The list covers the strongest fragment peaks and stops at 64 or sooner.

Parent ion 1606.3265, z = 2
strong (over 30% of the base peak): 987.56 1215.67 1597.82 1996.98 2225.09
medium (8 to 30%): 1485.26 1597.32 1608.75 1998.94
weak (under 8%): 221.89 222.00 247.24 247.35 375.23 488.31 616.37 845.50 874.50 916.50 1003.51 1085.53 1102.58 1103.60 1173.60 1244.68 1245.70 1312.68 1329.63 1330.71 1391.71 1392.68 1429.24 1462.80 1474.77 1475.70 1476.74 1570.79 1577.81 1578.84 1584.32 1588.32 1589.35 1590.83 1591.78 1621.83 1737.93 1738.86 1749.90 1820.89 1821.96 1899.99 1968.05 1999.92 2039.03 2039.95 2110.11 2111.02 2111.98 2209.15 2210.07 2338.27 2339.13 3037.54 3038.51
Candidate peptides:
  LELAQYREVAAFAQFGSDLDAATQQLLSR	high, 99%
PTMs: none | Theoretical neutral mass: 3210.6309 Da | Matched intensity: 76% | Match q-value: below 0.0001 | From protein: ATP synthase F(1) complex subunit alpha, mitochondrial (Atp5f1a, Q03265) | Organism: Mus musculus | Measured neutral mass: 3210.638 Da | Order not fixed by the main ion series: L1-E2, L3-E8, G16-S17, L19-D20, T23-Q24, L27-S28
Peaks accounted for: y9 987.56 | b20 2225.09 | y11 1215.67 | b18 1996.98 | precursor-NH3++ 1597.82 | y27++ 1485.26 | precursor-H2O++ 1597.32 | b9 1102.58 | y17 1820.89 | y14 1474.77 | b12 1391.71 | b8 1003.51 | y15 1621.83 | b10 1173.60 | y21 2209.15 | b14 1590.83 | b11 1244.68 | y19 2039.03 | b15 1737.93 | y8 916.50 | y7 845.50 | y4 488.31 | y5 616.37 | y12 1330.71 | y16 1749.90 | y27-NH3++ 1476.74 | y3 375.23 | b28 3037.54 | y12-H2O 1312.68

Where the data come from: Species of origin: Mus musculus. Sample details: material: primary hepatocytes; genotype: liver-specific Cluh knockout. Protein digestion was performed with trypsin. Tandem mass spectra were obtained on Q Exactive by means of HCD fragmentation.